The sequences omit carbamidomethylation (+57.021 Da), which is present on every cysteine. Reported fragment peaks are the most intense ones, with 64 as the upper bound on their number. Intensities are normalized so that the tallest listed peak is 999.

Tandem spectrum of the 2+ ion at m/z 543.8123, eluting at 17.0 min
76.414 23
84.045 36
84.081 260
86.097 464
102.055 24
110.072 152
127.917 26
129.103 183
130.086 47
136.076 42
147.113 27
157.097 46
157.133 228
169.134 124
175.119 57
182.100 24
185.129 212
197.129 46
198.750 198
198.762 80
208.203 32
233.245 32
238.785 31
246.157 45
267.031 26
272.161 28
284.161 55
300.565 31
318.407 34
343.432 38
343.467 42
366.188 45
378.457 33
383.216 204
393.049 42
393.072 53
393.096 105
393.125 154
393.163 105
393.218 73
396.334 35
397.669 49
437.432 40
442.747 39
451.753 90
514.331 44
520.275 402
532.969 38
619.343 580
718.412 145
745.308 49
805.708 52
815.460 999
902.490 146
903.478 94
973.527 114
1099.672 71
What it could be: {"LASPVVHHAR": "99%"}
Mods: none; Formula: C48H79N17O12; Monoisotopic mass: 1085.6094 Da; Explained intensity: 64%; Bond coverage: 9 of 9; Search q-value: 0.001; Cleavage: one end was not made by the enzyme
Fragment ions: 815.460 y7, 619.343 y5, 86.097 Imm-L/I, 520.275 y4, 157.133 a2, 185.129 b2, 383.216 y3, 110.072 Imm-H, 902.490 y8, 718.412 y6, 169.134 internal PV-CO, 973.527 y9, 451.753 y8 2+, 175.119 y1, 284.161 internal SPV, 197.129 internal PV, 366.188 y3-NH3, 246.157 y2, 442.747 y8-H2O 2+, 272.161 b3

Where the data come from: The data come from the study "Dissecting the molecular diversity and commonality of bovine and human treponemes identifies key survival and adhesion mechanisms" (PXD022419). Cleaved with trypsin. Data acquired on Q Exactive.